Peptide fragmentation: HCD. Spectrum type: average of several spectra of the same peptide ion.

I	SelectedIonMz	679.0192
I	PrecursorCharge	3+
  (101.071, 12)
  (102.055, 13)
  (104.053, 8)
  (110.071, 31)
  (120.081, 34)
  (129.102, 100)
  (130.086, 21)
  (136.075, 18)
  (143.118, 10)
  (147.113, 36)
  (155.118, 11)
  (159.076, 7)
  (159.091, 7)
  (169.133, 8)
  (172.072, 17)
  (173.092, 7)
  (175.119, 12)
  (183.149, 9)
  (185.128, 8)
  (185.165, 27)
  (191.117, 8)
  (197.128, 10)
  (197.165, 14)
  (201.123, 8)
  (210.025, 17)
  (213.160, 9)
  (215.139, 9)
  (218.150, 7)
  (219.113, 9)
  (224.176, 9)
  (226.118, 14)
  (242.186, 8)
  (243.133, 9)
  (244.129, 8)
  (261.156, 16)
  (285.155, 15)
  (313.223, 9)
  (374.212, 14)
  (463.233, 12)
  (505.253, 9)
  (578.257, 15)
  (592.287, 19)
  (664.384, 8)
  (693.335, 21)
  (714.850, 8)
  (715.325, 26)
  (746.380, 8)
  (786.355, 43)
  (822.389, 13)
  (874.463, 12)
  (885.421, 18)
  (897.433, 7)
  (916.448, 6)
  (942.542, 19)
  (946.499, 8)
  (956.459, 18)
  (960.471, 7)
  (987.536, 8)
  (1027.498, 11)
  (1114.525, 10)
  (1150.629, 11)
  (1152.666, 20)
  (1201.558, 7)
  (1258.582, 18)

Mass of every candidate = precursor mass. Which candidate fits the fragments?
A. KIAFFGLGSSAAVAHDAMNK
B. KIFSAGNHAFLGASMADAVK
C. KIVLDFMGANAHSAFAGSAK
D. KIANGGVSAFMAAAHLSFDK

Final answer: A, KIAFFGLGSSAAVAHDAMNK. Matching the b and y ions to the spectrum gives 18 for A, 3 for B, 5 for C and 5 for D.

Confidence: confident
Marked peaks: 147.113 (y_1), 261.156 (y_2), 463.233 (y_4), 578.257 (y_5), 715.325 (y_6), 786.355 (y_7), 885.421 (y_8), 956.459 (y_9), 1027.498 (y_10), 1114.525 (y_11), 1201.558 (y_12), 1258.582 (y_13), 714.850 (y_15²⁺), 897.433 (y_18²⁺), 242.186 (b_2), 313.223 (b_3), 664.384 (b_6), 1150.629 (b_12), 129.102 (y_1-H2O), 130.086 (y_1-NH3), 244.129 (y_2-NH3), 505.253 (y_10-H2O²⁺), 592.287 (y_12-H2O²⁺), 224.176 (b_2-H2O), 159.076 (internal-SA), 185.128 (internal-IA), 191.117 (internal-AF-CO), 219.113 (internal-AF), 104.053 (immonium M), 110.071 (immonium H), 120.081 (immonium F)